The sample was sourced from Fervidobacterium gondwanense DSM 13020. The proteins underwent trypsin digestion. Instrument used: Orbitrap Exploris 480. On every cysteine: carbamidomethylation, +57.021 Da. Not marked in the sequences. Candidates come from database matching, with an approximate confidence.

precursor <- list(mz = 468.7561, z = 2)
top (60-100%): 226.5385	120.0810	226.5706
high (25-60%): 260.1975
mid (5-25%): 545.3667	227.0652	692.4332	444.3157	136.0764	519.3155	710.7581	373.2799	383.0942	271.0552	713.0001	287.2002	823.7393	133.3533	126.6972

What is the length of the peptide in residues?
Length: 8 residues.

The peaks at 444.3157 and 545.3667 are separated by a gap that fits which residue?
Subtraction gives 101.0510, which matches the residue mass of threonine (T) (101.0477).

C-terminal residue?
K (lysine).

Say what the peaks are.
- 260.1975: y2 +LK
- 373.2799: y3 +L
- 444.3157: y4 +A
- 545.3667: y5 +T
- 692.4332: y6 +F
- 227.0652: b2-H2O
- 120.0810: immonium F

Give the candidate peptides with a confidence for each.
EDFTALLK - 0.99

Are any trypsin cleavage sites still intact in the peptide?
Zero missed sites.

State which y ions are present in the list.
y2, y3, y4, y5 and y6.

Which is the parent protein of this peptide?
DUF5723 domain-containing protein (SAMN02745226_00395, A0A1M7S0X8), residues 39 to 46.